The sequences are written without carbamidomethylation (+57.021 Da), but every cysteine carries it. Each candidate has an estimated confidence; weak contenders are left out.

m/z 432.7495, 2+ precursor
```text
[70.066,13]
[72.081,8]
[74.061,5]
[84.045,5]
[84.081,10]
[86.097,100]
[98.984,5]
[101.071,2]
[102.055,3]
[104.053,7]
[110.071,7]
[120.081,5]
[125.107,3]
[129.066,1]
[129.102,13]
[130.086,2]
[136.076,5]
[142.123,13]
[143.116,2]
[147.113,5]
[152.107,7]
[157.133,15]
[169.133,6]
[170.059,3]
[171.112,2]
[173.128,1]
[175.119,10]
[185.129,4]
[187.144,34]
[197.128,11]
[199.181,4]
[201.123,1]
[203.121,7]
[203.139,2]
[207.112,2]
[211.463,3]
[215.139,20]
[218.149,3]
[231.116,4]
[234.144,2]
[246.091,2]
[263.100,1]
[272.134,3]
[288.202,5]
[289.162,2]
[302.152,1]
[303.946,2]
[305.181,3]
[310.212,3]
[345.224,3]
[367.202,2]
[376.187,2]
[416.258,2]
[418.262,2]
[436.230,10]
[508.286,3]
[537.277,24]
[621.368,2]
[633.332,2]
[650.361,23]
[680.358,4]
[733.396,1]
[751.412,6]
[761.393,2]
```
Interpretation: LTLTFNR
Estimated confidence: 99%
Cleavages seen: 6 of 6 | Source protein: ATP synthase F(1) complex subunit gamma, mitochondrial (Atp5f1c, Q91VR2) | Position in protein: 271-277
Labelled peaks: {"y1": 175.119, "y2": 289.162, "y3": 436.230, "y4": 537.277, "y5": 650.361, "y6": 751.412, "b2": 215.139, "y2-NH3": 272.134, "y5-NH3": 633.332, "y6-H2O": 733.396, "y6-H2O++": 367.202, "b2-H2O": 197.128, "b3-H2O": 310.212, "a2": 187.144, "Imm-T": 74.061, "Imm-L/I": 86.097, "Imm-F": 120.081}

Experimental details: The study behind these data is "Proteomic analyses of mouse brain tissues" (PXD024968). Material from Mus musculus was analysed. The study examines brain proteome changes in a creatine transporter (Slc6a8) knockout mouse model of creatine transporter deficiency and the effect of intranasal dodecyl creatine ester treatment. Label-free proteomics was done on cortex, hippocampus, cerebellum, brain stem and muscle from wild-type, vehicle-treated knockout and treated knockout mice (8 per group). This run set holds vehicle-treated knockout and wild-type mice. Protease used: trypsin. Fragmentation: HCD; instrument: Q Exactive HF.